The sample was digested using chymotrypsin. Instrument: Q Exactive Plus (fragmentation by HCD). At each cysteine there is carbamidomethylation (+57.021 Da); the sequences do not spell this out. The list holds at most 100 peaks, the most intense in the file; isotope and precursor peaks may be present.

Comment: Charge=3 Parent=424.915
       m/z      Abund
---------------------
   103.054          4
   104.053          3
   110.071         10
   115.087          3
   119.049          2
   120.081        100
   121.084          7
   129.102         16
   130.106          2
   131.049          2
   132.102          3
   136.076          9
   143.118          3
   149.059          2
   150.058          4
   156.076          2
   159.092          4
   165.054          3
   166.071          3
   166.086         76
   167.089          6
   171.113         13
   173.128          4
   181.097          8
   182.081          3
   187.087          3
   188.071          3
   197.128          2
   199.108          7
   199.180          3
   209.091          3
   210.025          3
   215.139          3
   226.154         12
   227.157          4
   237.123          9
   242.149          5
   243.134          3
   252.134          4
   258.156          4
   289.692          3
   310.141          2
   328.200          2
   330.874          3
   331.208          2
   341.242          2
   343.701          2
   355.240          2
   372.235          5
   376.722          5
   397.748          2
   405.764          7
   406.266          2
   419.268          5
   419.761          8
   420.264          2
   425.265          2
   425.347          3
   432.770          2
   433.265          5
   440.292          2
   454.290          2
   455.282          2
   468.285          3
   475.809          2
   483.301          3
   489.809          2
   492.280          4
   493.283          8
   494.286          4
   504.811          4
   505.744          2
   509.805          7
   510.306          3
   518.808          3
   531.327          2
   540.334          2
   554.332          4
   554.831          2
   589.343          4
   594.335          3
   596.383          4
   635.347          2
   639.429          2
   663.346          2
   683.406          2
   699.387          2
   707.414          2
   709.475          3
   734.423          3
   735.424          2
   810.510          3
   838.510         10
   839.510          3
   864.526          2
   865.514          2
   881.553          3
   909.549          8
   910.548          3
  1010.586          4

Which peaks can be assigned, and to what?
immonium F = 120.08, immonium F iso1 = 121.08, y1 = 166.09, y1 iso1 = 167.09, internal TP-CO = 171.11, internal TP-H2O = 181.10, internal TP = 199.11, internal LE-CO = 215.14, internal PK = 226.15, internal PK iso1 = 227.16, y2 = 237.12, internal LE = 243.13, b2 = 258.16, b5-H2O 2+ = 289.69, b6 2+ = 355.24, b7 2+ = 419.76, b7 2+ iso1 = 420.26, b8 2+ = 468.29, b4 = 483.30, b9-H2O 2+ = 509.81, b9-H2O 2+ iso1 = 510.31, b9 2+ = 518.81, b10 2+ = 554.33, b10 2+ iso1 = 554.83, b5 = 596.38, b6 = 709.48, b7 = 838.51, b7 iso1 = 839.51

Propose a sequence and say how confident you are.
RTPKILEPTAF (99%)

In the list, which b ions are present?
b2, b4, b5, b6, b7, b8, b9 and b10.

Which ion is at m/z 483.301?
m/z 483.301, ion b4, the first 4 residues (RTPK), charge 1+.

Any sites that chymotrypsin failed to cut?
Uncut after L6; total 1.

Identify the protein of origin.
Protein-tyrosine kinase 2-beta (PTK2B, Q14289), residues 700 to 710.